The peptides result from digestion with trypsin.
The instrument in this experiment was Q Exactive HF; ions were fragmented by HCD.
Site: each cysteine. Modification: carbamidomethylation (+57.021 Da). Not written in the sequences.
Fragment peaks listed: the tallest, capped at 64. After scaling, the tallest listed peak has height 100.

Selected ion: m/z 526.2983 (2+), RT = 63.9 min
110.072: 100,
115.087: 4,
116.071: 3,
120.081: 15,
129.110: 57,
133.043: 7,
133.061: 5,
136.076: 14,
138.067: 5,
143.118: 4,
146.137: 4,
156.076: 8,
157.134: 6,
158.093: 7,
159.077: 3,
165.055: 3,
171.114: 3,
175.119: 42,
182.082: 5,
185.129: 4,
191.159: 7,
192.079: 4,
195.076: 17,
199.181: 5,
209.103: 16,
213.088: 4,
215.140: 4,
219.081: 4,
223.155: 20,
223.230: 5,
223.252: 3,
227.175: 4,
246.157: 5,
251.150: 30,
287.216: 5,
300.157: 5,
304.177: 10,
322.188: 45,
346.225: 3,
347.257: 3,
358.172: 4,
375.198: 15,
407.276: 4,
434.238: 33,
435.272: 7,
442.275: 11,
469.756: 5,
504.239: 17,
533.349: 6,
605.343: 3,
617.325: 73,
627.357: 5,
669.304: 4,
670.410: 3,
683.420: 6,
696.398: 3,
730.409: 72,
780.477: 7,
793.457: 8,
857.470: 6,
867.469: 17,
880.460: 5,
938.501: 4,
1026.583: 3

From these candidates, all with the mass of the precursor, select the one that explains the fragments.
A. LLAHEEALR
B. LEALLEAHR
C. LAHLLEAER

C = LAHLLEAER. The counts of b and y ions that match are 6 for A, 3 for B and 12 for C.

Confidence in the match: very strong, 99%
Peak assignments:
mz,ion
110.072,immonium H
617.325,y(5)
730.409,y(6)
322.188,b(3)
175.119,y(1)
434.238,y(7) 2+
251.150,HL internal
223.155,HL-CO internal
504.239,y(4)
867.469,y(7)
209.103,AH internal
375.198,y(3)
304.177,b(3)-H2O
158.093,y(1)-NH3
435.272,b(4)
157.134,a(2)
469.756,y(8) 2+
199.181,LL-CO internal
358.172,y(3)-NH3
185.129,b(2)
227.175,LL internal
407.276,a(4)
938.501,y(8)